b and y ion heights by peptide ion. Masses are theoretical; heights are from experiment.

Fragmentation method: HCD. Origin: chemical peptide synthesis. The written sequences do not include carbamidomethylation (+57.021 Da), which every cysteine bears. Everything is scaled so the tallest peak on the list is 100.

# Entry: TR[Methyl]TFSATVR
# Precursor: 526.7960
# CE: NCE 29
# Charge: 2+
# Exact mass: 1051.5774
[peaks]
175.119 96 y1
272.172 5 b2
373.219 4 b3
375.235 4 y3
390.206 8 b7^2
476.272 17 y8^2
533.304 13 y5
678.357 20 b6
680.373 31 y6
779.405 44 b7
781.420 100 y7
878.473 80 b8

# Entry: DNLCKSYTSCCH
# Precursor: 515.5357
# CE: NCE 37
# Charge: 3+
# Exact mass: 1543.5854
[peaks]
156.077 100 y1
230.077 28 b2
238.573 1 y3^2
282.089 2 y4^2
316.107 30 y2
316.147 2 b5^2
343.161 14 b3
476.138 16 y3
503.192 2 b4
521.708 3 y8^2
563.170 30 y4
601.723 6 y9^2
664.218 23 y5
718.319 5 b6
827.281 6 y6
914.313 13 y7
1042.408 2 y8

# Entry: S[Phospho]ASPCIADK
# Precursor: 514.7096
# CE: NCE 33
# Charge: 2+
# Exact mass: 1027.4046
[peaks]
147.113 51 y1
239.043 18 b2
262.140 31 y2
326.075 12 b3
333.177 32 y3
352.176 40 y6^2
395.692 10 y7^2
446.261 20 y4
606.292 37 y5
703.344 100 y6
790.376 21 y7

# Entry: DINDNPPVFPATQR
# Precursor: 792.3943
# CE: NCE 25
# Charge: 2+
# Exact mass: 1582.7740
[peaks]
175.119 3 y1
229.118 9 b2
303.178 3 y2
343.161 8 b3
404.225 2 y3
458.188 10 b4
458.256 4 y8^2
475.262 2 y4
506.782 99 y9^2
563.804 5 y10^2
572.231 22 b5
572.315 46 y5
669.284 6 b6
719.383 32 y6
818.452 3 y7
865.405 5 b8
915.505 43 y8
1012.557 100 y9
1126.600 10 y10
1241.627 6 y11
1355.670 2 y12